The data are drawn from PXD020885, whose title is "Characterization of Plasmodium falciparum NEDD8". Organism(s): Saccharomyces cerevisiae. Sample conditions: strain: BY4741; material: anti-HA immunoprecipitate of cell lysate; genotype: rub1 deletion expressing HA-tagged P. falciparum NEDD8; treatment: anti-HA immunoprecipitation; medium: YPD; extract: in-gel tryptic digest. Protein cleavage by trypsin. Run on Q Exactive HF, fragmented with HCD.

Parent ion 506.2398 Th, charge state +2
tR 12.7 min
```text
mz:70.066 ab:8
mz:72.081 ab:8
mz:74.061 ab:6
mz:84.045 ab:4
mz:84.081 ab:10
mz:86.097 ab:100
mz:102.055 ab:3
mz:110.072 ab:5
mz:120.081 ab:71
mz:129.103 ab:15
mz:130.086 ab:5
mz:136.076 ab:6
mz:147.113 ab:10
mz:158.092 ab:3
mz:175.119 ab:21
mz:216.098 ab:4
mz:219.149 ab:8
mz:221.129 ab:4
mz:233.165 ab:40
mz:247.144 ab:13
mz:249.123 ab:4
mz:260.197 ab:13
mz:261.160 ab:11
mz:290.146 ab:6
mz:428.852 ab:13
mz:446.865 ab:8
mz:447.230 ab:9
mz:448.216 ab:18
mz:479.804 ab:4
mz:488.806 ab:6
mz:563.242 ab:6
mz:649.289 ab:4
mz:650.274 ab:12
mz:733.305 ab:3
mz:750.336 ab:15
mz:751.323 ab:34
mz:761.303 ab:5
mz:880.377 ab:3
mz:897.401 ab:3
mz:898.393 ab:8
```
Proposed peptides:
1. IFTSDSAN[Deamidated]R: 99%
Modified residues: deamidation on N8 | Monoisotopic mass: 1010.4669 Da | Matched intensity: 67% | Protein match: Single-stranded nucleic acid-binding protein (SBP1, P10080) | Position in protein: 228-236 | Species: Saccharomyces cerevisiae | Precursor neutral mass: 1010.465 Da
Matched peaks: 175.119 = y(1), 290.146 = y(2), 448.216 = y(4), 563.242 = y(5), 650.274 = y(6), 751.323 = y(7), 898.393 = y(8), 261.160 = b(2), 158.092 = y(1)-NH3, 216.098 = y(4)-NH3^2, 733.305 = y(7)-H2O, 880.377 = y(8)-H2O, 233.165 = a(2), 221.129 = int. FT-CO, 249.123 = int. FT, 74.061 = imm T, 86.097 = imm L/I, 120.081 = imm F